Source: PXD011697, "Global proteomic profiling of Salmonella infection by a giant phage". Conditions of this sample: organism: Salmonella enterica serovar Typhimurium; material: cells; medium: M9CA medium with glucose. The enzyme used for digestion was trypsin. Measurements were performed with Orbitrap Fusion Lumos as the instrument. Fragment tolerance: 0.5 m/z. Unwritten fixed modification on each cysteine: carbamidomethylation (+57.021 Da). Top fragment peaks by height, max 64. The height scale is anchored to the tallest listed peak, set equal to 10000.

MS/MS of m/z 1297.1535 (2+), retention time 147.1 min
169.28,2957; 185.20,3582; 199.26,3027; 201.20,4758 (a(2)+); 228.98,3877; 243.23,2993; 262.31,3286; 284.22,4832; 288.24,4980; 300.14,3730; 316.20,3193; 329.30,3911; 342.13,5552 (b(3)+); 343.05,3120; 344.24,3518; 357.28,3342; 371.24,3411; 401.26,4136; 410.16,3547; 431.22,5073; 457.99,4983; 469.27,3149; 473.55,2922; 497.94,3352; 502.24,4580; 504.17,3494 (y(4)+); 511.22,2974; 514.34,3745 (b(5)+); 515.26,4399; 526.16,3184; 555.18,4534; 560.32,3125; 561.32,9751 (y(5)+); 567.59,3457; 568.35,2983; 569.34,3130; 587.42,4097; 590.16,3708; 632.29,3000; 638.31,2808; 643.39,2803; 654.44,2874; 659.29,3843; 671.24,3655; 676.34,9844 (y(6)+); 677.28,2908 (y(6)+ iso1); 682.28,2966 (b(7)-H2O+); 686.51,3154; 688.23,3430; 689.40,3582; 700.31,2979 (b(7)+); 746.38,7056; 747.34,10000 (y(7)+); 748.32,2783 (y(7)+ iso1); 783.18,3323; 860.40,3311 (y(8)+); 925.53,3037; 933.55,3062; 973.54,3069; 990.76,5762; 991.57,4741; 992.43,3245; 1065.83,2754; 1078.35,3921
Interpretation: LDIATGETIEFAEVLMIAN[Deamidated]GEEVK - 0.90
Modifications: deamidation on N19 | Precursor error: +1.7 ppm | Explained intensity: 25% | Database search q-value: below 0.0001 | Measured neutral mass: 2592.292 Da